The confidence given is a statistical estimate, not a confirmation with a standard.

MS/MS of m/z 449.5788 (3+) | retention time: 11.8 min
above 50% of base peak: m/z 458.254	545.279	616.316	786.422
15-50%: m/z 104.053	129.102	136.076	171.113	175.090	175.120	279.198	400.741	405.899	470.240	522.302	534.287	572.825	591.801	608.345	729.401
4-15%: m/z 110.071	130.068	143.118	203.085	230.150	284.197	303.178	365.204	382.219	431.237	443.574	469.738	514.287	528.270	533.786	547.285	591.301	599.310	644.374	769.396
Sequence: MATKN(+0.98)GADIIRR
ID confidence: firm
Mods: deamidation on N5 | Chemical formula: C55H99N19O18S | Mass error: +0.7 ppm | Cleavages seen: 7 of 11 | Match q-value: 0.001 | Taxon: Akkermansia muciniphila | Measured neutral mass: 1345.715 Da | Residues whose order the peaks leave open: G6-D8, I9-R11
Fragment annotation:
104.053 immonium M
175.090 a2
175.120 y1
203.085 b2
279.198 y4 2+
382.219 y10 3+
400.741 y7 2+
405.899 y11 3+
443.574 parent-H2O 3+
458.254 y8 2+
522.302 y9 2+
572.825 y10 2+
608.345 y11 2+

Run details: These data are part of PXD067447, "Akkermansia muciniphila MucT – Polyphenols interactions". Organism: Akkermansia muciniphila ATCC BAA-835. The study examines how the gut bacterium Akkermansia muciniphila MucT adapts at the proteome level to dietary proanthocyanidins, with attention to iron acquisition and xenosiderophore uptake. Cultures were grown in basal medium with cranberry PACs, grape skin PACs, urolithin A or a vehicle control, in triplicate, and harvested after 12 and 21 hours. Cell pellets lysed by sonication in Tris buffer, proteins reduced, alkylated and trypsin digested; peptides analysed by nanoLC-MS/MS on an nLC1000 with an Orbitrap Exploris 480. Conditions of this sample: strain: MucT (ATCC BAA-835); material: cells; medium: basal medium; treatment: vehicle control; time: 12 h. The digesting enzyme was trypsin. The instrument in this experiment was Orbitrap Exploris 480; ions were fragmented by HCD.